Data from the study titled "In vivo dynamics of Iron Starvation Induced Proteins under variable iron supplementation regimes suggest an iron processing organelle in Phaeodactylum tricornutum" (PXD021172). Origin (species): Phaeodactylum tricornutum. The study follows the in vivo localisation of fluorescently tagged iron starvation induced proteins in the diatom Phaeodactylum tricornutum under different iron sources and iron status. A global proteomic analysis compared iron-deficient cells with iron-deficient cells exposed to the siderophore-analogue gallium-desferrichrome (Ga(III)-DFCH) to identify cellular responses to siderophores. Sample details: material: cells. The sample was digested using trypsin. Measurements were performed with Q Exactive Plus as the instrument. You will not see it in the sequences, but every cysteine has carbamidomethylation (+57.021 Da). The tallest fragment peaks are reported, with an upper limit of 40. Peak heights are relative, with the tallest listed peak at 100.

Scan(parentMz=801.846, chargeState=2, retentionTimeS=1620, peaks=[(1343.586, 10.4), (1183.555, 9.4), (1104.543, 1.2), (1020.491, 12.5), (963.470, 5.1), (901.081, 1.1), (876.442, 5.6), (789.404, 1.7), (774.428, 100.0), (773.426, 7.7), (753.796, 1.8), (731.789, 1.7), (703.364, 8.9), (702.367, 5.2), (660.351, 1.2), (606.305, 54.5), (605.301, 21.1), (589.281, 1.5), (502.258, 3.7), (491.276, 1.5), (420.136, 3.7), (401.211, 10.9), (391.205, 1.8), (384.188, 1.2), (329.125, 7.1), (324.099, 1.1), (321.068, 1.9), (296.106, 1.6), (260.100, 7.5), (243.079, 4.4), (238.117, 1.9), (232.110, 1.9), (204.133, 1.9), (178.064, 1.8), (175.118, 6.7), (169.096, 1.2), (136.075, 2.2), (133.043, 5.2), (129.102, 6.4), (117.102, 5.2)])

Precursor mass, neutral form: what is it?
The expression (m/z − 1.00728) × 2 evaluates to 1601.677 Da.

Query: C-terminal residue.
The residue is arginine (R).

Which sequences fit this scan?
VCCYGSSSSLTPER - 99%

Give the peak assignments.
Imm-C(cam) = 133.043, Imm-Y = 136.075, y1 = 175.118, a2 = 232.110, y3-NH3 = 384.188, y3 = 401.211, b3 = 420.136, y4 = 502.258, y6 = 702.367, y7 = 789.404, y8 = 876.442, y9 = 963.470, y10 = 1020.491, y11 = 1183.555, y12 = 1343.586

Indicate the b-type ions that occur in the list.
b3.

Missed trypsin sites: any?
It has none.